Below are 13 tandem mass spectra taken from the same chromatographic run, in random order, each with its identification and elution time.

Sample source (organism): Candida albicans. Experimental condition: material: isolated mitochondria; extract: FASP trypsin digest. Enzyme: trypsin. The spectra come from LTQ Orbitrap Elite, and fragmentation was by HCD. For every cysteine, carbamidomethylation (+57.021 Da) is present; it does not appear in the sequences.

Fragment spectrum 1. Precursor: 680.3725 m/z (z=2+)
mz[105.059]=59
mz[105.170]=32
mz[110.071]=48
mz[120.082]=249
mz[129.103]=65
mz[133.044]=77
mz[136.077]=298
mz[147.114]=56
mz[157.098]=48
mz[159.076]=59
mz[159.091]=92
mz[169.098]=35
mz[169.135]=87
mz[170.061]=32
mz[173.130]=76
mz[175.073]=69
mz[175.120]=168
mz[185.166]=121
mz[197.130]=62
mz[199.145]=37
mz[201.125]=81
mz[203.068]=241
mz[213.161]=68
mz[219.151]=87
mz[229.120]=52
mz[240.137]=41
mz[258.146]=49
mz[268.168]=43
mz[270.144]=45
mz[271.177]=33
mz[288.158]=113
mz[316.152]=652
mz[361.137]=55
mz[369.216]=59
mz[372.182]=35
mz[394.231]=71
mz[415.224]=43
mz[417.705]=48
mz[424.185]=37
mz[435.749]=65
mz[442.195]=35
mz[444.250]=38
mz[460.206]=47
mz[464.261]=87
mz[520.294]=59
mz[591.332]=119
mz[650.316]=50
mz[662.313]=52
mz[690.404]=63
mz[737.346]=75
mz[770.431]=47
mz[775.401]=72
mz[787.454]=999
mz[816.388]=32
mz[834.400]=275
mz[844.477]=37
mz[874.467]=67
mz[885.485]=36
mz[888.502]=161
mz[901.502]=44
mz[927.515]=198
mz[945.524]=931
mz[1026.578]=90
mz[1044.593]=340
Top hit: SDIVGTPVATMLR (99%)
Labelled peaks: 175.120 is y1+; 520.294 is y4+; 591.332 is y5+; 690.404 is y6+; 787.454 is y7+; 394.231 is y7++; 888.502 is y8+; 945.524 is y9+; 1044.593 is y10+; 203.068 is b2+; 316.152 is b3+; 415.224 is b4+; 271.177 is y2-NH3+; 770.431 is y7-NH3+; 435.749 is y8-H2O++; 927.515 is y9-H2O+; 464.261 is y9-H2O++; 1026.578 is y10-H2O+; 175.073 is a2+; 288.158 is a3+; 129.103 is internal VG-CO; 157.098 is internal VG; 159.076 is internal GT; 169.135 is internal PV-CO; 185.166 is internal IV-CO; 197.130 is internal PV; 201.125 is internal DI-CO; 213.161 is internal IV; 229.120 is internal DI; 240.137 is internal VGT-H2O; 258.146 is internal VGT; 268.168 is internal PVA; 369.216 is internal TPVA
Elution time: 96.2 minutes

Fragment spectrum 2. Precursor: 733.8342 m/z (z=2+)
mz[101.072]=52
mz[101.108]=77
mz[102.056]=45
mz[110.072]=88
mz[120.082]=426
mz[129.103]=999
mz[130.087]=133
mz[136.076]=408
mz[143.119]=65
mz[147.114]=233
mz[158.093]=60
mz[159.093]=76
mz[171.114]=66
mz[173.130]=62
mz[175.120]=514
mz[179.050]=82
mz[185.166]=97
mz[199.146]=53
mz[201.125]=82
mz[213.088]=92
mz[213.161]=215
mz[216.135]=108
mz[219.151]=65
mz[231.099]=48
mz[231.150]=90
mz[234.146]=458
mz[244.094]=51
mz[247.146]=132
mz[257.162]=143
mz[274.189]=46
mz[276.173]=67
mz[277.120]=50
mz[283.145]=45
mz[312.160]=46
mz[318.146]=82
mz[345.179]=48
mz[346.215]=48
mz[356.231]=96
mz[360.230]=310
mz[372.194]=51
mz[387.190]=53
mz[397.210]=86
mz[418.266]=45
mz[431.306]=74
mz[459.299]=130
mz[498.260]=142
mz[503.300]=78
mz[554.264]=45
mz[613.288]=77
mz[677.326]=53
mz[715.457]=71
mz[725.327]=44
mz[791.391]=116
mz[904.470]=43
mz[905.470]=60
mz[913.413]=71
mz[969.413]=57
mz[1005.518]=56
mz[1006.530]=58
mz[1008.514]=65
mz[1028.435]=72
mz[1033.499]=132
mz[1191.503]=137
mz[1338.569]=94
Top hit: KFYDNWDTYSK (99%)
Labelled peaks: 147.114 is y1+; 234.146 is y2+; 397.210 is y3+; 498.260 is y4+; 613.288 is y5+; 913.413 is y7+; 1028.435 is y8+; 1191.503 is y9+; 1338.569 is y10+; 276.173 is b2+; 554.264 is b4+; 969.413 is b7+; 129.103 is y1-H2O+; 130.087 is y1-NH3+; 216.135 is y2-H2O+; 101.108 is a1+; 725.327 is precursor-NH3++; 120.082 is imm F; 136.076 is imm Y; 159.093 is imm W
Elution time: 67.2 minutes

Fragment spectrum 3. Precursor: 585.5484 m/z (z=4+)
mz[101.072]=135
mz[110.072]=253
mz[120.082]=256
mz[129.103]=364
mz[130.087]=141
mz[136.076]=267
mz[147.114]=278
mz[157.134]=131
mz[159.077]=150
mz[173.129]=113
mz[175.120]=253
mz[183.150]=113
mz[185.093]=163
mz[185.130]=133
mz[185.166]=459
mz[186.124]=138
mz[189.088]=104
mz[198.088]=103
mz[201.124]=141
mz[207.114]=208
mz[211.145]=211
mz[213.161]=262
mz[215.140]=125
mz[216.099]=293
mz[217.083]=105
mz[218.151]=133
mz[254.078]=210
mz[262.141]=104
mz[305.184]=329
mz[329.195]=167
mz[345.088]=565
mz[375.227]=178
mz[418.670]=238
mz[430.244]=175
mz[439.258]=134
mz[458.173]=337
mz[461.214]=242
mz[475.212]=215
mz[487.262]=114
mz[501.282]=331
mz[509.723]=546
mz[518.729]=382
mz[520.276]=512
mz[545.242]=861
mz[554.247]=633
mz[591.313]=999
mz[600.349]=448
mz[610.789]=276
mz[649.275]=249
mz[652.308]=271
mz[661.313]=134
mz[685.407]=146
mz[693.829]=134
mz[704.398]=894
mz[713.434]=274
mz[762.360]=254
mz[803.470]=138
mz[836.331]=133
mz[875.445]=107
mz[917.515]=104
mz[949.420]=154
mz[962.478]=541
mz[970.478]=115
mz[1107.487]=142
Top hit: SEHSHSNGISALTTNVLASQSAK (99%)
Labelled peaks: 147.114 is y1+; 218.151 is y2+; 305.184 is y3+; 520.276 is y5+; 591.313 is y6+; 704.398 is y7+; 803.470 is y8+; 917.515 is y9+; 217.083 is b2+; 836.331 is b8+; 418.670 is b8++; 949.420 is b9+; 475.212 is b9++; 518.729 is b10++; 1107.487 is b11+; 554.247 is b11++; 610.789 is b12++; 661.313 is b13++; 129.103 is y1-H2O+; 130.087 is y1-NH3+; 201.124 is y2-NH3+; 509.723 is b10-H2O++; 545.242 is b11-H2O++; 652.308 is b13-H2O++; 189.088 is a2+; 157.134 is internal AL-CO; 159.077 is internal SA; 185.130 is internal AL; 185.166 is internal VL-CO; 198.088 is internal TN-H2O; 213.161 is internal VL; 215.140 is internal LT; 216.099 is internal TN; 101.072 is imm Q; 110.072 is imm H
Elution time: 66.5 minutes

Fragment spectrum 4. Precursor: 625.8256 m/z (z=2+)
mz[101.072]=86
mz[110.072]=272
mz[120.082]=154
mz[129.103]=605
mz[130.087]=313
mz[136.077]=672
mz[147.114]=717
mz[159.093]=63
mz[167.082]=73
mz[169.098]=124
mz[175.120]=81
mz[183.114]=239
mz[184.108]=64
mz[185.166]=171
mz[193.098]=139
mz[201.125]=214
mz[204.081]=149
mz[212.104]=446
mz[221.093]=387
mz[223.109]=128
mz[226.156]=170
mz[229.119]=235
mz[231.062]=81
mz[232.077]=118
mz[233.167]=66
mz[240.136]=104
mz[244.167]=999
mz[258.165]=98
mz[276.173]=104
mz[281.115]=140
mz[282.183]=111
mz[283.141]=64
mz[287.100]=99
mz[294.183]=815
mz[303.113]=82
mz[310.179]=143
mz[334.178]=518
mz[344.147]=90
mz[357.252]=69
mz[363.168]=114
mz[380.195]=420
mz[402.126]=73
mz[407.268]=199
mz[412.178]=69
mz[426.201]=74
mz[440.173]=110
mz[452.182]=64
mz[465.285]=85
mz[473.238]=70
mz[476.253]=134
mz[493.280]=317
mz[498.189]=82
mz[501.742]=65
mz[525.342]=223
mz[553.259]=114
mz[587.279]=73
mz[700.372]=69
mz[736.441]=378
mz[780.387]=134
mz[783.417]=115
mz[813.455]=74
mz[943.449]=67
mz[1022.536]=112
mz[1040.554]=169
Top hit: LDDGNPNPAIPK (99%)
Labelled peaks: 147.114 is y1+; 244.167 is y2+; 357.252 is y3+; 525.342 is y5+; 736.441 is y7+; 1022.536 is y10+; 229.119 is b2+; 344.147 is b3+; 129.103 is y1-H2O+; 130.087 is y1-NH3+; 226.156 is y2-H2O+; 498.189 is b5-NH3+; 201.125 is a2+; 282.183 is internal PAI; 283.141 is internal NPA; 287.100 is internal DGN; 380.195 is internal PNPA; 402.126 is internal DDGN; 493.280 is internal PNPAI
Elution time: 45.7 minutes

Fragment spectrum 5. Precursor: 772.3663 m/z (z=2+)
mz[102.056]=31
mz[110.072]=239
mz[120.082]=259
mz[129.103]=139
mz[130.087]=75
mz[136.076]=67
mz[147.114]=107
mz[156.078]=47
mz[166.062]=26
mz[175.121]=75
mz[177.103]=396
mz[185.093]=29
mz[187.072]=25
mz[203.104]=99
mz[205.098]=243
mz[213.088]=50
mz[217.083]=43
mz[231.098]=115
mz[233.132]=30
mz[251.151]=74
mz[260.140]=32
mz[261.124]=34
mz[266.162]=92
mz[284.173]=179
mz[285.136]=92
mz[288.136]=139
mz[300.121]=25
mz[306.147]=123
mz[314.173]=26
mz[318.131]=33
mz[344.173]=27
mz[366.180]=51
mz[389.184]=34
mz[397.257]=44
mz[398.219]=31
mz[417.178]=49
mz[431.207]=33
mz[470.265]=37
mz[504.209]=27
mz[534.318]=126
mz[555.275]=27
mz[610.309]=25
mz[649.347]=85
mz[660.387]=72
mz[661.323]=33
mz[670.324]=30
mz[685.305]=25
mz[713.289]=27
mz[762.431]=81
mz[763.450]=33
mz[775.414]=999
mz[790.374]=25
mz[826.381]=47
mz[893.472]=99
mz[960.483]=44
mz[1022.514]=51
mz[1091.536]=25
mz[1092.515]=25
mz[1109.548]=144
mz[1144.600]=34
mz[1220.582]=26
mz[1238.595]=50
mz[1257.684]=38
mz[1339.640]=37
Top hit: GFTESEMLDHLHK (99%)
Labelled peaks: 147.114 is y1+; 284.173 is y2+; 397.257 is y3+; 534.318 is y4+; 649.347 is y5+; 762.431 is y6+; 893.472 is y7+; 1022.514 is y8+; 1109.548 is y9+; 555.275 is y9++; 1238.595 is y10+; 1339.640 is y11+; 670.324 is y11++; 205.098 is b2+; 306.147 is b3+; 129.103 is y1-H2O+; 130.087 is y1-NH3+; 266.162 is y2-H2O+; 1091.536 is y9-H2O+; 1092.515 is y9-NH3+; 1220.582 is y10-H2O+; 661.323 is y11-H2O++; 288.136 is b3-H2O+; 417.178 is b4-H2O+; 504.209 is b5-H2O+; 177.103 is a2+; 203.104 is internal TE-CO; 213.088 is internal TE-H2O; 217.083 is internal ES; 231.098 is internal TE; 251.151 is internal HL; 300.121 is internal TES-H2O; 318.131 is internal TES; 366.180 is internal LDH; 102.056 is imm E; 110.072 is imm H; 120.082 is imm F
Elution time: 65.9 minutes

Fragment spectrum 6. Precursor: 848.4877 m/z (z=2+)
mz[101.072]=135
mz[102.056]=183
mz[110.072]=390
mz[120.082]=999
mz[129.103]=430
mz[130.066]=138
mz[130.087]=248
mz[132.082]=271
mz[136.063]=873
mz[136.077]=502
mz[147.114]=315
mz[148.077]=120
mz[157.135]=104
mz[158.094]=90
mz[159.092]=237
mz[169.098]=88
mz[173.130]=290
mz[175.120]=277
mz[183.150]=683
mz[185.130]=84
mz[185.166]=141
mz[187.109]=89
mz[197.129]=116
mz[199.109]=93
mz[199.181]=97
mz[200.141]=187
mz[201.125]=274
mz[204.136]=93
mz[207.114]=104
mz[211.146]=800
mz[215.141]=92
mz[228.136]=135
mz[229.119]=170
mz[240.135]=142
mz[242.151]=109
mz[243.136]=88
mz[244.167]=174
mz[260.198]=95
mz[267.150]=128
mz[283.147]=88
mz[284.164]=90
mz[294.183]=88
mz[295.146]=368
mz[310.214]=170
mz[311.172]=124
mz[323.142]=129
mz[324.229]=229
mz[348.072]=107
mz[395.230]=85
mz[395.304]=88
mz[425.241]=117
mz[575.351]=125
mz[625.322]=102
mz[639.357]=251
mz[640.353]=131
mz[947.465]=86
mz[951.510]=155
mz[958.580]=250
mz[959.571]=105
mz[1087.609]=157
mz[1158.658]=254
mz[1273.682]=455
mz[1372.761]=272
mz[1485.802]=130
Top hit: LPIVDAEGNLVSLISR (99%)
Labelled peaks: 175.120 is y1+; 575.351 is y5+; 958.580 is y9+; 1087.609 is y10+; 1158.658 is y11+; 1273.682 is y12+; 1372.761 is y13+; 1485.802 is y14+; 211.146 is b2+; 324.229 is b3+; 158.094 is y1-NH3+; 183.150 is a2+; 310.214 is internal PIV; 425.241 is internal PIVD; 625.322 is internal PIVDAE; 102.056 is imm E
Elution time: 148.7 minutes

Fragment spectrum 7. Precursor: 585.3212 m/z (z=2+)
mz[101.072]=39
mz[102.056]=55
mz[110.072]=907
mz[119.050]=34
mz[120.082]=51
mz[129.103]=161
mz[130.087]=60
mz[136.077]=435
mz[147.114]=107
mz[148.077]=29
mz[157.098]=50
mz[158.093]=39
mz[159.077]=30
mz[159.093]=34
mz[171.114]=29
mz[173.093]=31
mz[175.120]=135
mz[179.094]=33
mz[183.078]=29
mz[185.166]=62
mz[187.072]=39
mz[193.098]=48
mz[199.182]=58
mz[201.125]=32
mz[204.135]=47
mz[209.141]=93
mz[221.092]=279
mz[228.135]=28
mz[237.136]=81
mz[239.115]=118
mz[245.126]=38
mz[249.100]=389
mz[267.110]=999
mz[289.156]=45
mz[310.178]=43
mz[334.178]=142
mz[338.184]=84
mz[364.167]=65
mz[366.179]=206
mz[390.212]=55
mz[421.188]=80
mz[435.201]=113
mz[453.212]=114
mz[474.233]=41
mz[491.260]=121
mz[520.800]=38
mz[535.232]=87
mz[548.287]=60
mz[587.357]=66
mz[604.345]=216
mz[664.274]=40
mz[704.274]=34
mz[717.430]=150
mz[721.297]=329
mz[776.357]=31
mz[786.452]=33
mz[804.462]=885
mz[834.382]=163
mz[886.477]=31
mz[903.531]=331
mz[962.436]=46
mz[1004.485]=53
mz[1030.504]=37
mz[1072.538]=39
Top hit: [Acetyl]-SHVSIITGASR (99%)
Labelled peaks: 175.120 is y1+; 390.212 is y4+; 491.260 is y5+; 604.345 is y6+; 717.430 is y7+; 804.462 is y8+; 903.531 is y9+; 520.800 is y10++; 267.110 is b2+; 366.179 is b3+; 453.212 is b4+; 158.093 is y1-NH3+; 245.126 is y2-NH3+; 474.233 is y5-NH3+; 786.452 is y8-H2O+; 249.100 is b2-H2O+; 435.201 is b4-H2O+; 548.287 is b5-H2O+; 102.056 is a1+; 239.115 is a2+; 338.184 is a3+; 159.077 is internal TG; 201.125 is internal SI; 209.141 is internal HV-CO; 237.136 is internal HV; 110.072 is imm H
Elution time: 51.6 minutes

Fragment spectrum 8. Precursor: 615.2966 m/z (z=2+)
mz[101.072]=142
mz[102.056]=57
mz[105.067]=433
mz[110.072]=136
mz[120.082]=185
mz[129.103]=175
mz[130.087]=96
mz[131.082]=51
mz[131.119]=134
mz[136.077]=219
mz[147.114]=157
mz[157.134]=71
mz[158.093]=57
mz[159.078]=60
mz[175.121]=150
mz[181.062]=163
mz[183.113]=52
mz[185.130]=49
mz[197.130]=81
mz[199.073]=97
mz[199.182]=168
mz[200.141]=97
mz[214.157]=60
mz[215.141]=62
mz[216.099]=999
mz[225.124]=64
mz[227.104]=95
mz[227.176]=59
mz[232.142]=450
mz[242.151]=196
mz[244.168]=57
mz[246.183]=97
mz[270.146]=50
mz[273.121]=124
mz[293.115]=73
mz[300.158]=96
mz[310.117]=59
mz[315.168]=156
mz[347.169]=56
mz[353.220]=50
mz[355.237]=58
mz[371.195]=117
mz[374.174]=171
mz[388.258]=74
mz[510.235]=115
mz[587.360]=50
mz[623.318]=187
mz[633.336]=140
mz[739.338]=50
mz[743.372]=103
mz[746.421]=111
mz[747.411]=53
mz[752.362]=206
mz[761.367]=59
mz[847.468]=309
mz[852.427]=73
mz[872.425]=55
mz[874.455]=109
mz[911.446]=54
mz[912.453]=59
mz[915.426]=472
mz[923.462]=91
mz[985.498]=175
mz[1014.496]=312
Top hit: SQVYEIYDGR (99%)
Labelled peaks: 175.121 is y1+; 232.142 is y2+; 347.169 is y3+; 510.235 is y4+; 623.318 is y5+; 752.362 is y6+; 915.426 is y7+; 1014.496 is y8+; 216.099 is b2+; 315.168 is b3+; 158.093 is y1-NH3+; 199.073 is b2-NH3+; 101.072 is imm Q; 102.056 is imm E; 136.077 is imm Y
Elution time: 60.2 minutes

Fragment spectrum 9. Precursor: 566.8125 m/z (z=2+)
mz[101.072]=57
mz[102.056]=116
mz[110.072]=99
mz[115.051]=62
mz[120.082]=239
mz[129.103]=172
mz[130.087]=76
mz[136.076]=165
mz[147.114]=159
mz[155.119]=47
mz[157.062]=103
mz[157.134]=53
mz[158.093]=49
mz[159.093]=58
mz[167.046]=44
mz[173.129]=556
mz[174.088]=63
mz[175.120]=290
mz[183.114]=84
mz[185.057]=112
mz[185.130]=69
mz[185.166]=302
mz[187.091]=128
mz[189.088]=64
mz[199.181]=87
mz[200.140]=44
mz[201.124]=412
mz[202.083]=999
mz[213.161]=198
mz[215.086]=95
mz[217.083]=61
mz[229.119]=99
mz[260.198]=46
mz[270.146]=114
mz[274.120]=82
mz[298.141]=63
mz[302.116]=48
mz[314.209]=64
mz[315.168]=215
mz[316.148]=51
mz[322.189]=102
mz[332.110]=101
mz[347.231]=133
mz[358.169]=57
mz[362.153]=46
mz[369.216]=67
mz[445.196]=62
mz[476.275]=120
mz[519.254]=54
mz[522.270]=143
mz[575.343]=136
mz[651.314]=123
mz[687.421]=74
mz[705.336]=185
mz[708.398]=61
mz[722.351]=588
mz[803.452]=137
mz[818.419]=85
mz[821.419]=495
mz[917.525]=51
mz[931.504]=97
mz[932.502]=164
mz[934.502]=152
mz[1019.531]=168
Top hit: LSEDIVESLK (99%)
Labelled peaks: 147.114 is y1+; 260.198 is y2+; 347.231 is y3+; 476.275 is y4+; 575.343 is y5+; 803.452 is y7+; 932.502 is y8+; 1019.531 is y9+; 201.124 is b2+; 445.196 is b4+; 129.103 is y1-H2O+; 130.087 is y1-NH3+; 183.114 is b2-H2O+; 173.129 is a2+; 332.110 is internal SED; 102.056 is imm E
Elution time: 78.8 minutes

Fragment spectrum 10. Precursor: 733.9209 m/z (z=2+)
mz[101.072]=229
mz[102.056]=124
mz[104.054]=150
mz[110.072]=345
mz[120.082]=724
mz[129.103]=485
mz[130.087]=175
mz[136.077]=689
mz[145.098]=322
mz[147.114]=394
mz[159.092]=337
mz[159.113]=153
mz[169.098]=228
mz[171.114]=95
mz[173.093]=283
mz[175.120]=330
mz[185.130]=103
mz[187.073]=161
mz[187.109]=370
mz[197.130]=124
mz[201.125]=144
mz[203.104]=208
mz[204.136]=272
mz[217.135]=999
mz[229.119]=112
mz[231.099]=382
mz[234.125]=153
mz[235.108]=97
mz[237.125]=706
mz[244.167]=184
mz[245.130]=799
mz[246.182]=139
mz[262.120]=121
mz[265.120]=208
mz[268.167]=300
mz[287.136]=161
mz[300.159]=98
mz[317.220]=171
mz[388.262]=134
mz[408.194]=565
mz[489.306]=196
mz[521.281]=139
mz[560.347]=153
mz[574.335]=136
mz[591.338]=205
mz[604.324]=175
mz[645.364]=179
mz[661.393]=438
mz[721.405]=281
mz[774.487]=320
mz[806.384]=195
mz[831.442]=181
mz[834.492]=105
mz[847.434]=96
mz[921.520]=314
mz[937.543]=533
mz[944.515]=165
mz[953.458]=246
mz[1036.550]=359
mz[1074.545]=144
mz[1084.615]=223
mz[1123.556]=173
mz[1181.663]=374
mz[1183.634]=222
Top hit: VSVPFYITATALGK (99%)
Labelled peaks: 147.114 is y1+; 204.136 is y2+; 317.220 is y3+; 388.262 is y4+; 489.306 is y5+; 560.347 is y6+; 661.393 is y7+; 774.487 is y8+; 937.543 is y9+; 1084.615 is y10+; 1181.663 is y11+; 591.338 is y11++; 187.109 is b2+; 129.103 is y1-H2O+; 130.087 is y1-NH3+; 169.098 is b2-H2O+; 268.167 is b3-H2O+; 159.113 is a2+; 408.194 is internal PFY; 521.281 is internal PFYI; 120.082 is imm F; 136.077 is imm Y
Elution time: 126.3 minutes

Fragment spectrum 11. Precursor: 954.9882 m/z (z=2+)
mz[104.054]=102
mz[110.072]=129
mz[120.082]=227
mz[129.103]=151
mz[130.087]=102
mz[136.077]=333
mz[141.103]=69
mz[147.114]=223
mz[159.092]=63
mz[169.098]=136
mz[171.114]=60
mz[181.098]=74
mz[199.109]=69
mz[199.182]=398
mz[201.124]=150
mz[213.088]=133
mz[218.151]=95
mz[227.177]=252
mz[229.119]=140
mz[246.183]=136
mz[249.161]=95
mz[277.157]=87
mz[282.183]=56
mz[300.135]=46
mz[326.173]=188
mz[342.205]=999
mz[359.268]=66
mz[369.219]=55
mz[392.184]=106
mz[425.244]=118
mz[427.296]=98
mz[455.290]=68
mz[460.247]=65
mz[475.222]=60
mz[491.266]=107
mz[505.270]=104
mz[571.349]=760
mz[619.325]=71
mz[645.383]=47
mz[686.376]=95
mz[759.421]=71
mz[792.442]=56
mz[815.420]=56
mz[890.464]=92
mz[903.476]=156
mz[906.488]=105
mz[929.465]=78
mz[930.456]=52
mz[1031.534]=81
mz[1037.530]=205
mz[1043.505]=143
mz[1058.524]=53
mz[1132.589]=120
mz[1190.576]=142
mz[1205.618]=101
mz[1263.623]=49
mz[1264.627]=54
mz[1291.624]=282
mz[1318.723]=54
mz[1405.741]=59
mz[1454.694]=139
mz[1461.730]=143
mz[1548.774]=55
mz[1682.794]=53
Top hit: ILDLYTFNNEDPDIVK (99%)
Labelled peaks: 147.114 is y1+; 246.183 is y2+; 359.268 is y3+; 571.349 is y5+; 686.376 is y6+; 815.420 is y7+; 929.465 is y8+; 1043.505 is y9+; 1190.576 is y10+; 1291.624 is y11+; 1454.694 is y12+; 1682.794 is y14+; 227.177 is b2+; 342.205 is b3+; 455.290 is b4+; 129.103 is y1-H2O+; 130.087 is y1-NH3+; 199.182 is a2+; 427.296 is a4+; 201.124 is internal LD-CO; 213.088 is internal DP; 229.119 is internal LD; 249.161 is internal LY-CO; 277.157 is internal LY; 326.173 is internal PDI; 392.184 is internal DLY; 425.244 is internal PDIV; 505.270 is internal LDLY; 120.082 is imm F; 136.077 is imm Y
Elution time: 123.5 minutes

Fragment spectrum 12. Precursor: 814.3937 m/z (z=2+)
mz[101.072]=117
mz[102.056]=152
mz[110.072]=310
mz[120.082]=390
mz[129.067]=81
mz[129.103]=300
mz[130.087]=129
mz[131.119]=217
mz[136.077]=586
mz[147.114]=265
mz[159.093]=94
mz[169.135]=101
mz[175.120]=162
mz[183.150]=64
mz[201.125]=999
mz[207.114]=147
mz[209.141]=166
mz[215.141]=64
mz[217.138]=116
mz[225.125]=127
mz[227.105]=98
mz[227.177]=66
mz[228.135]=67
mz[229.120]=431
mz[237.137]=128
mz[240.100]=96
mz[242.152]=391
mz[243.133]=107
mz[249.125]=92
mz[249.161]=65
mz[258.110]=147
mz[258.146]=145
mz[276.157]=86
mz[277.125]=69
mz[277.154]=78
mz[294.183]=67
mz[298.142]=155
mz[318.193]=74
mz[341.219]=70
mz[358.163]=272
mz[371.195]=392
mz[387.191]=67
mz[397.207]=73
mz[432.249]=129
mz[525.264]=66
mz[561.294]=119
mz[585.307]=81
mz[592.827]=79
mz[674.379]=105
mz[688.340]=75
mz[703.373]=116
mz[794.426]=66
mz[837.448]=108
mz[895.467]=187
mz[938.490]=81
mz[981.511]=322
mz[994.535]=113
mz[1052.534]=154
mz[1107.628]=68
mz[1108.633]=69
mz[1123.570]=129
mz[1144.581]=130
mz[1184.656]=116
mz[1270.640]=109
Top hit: DIEFANTYLEGVEK (90%)
Labelled peaks: 147.114 is y1+; 276.157 is y2+; 432.249 is y4+; 561.294 is y5+; 674.379 is y6+; 837.448 is y7+; 938.490 is y8+; 1052.534 is y9+; 1123.570 is y10+; 1270.640 is y11+; 229.120 is b2+; 358.163 is b3+; 129.103 is y1-H2O+; 130.087 is y1-NH3+; 258.146 is y2-H2O+; 201.125 is a2+; 249.161 is internal YL-CO; 277.154 is internal YL; 102.056 is imm E; 120.082 is imm F; 136.077 is imm Y
Elution time: 113.9 minutes

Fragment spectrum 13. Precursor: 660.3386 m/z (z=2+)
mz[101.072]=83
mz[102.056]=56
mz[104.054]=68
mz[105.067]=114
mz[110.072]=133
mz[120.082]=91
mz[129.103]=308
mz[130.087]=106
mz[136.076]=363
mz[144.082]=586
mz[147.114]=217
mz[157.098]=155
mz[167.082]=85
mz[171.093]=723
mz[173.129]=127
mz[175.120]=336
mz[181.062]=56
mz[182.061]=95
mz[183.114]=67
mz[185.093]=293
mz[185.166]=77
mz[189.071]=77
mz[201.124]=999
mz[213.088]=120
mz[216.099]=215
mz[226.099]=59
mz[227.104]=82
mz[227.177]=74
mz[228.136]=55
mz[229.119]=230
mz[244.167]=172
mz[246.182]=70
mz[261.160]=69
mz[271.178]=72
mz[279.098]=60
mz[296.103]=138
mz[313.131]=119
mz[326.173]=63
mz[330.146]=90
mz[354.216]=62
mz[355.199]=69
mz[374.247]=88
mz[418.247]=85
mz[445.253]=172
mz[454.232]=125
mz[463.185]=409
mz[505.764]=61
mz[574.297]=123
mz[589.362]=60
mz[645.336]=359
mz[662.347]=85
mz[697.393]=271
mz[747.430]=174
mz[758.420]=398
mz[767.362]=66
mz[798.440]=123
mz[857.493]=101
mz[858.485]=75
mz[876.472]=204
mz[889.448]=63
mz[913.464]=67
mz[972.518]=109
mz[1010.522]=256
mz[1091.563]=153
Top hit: DISQESATELVK (99%)
Labelled peaks: 147.114 is y1+; 246.182 is y2+; 589.362 is y5+; 747.430 is y7+; 876.472 is y8+; 1091.563 is y10+; 229.119 is b2+; 129.103 is y1-H2O+; 130.087 is y1-NH3+; 201.124 is a2+; 101.072 is imm Q; 102.056 is imm E
Elution time: 64.9 minutes